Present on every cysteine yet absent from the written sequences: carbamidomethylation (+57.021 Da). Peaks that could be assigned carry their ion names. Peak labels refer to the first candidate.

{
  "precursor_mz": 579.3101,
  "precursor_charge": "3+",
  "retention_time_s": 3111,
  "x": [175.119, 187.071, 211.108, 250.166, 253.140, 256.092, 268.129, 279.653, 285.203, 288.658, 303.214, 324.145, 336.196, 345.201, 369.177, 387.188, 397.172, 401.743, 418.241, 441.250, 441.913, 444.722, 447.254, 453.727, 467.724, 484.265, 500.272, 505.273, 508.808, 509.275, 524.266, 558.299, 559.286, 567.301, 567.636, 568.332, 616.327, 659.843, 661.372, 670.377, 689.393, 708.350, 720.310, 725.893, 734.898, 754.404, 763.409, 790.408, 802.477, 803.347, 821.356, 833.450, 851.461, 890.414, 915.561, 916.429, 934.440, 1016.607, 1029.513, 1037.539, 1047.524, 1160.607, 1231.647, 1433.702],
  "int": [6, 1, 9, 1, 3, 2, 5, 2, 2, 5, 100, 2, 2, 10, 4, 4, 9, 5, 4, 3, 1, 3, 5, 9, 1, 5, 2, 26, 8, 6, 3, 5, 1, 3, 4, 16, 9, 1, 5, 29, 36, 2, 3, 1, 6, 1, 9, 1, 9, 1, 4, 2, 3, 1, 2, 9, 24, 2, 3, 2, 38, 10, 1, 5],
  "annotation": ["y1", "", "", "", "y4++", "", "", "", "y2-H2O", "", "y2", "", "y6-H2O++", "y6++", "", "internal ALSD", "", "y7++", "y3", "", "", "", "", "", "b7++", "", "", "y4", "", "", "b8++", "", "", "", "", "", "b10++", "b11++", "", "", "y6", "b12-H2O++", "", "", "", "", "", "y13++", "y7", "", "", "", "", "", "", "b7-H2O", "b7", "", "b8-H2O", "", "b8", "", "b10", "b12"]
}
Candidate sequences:
1. RLYEEWGIALSDKR (confidence 0.50)
2. RLYEEWGIALDSKR (confidence 0.15)
3. RLYEEWGILADSKR (confidence 0.10)
Two adjacent residues could be the other way round.

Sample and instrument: Proteins were subjected to digestion with trypsin. Tandem mass spectra were obtained on LTQ Orbitrap by means of CID fragmentation.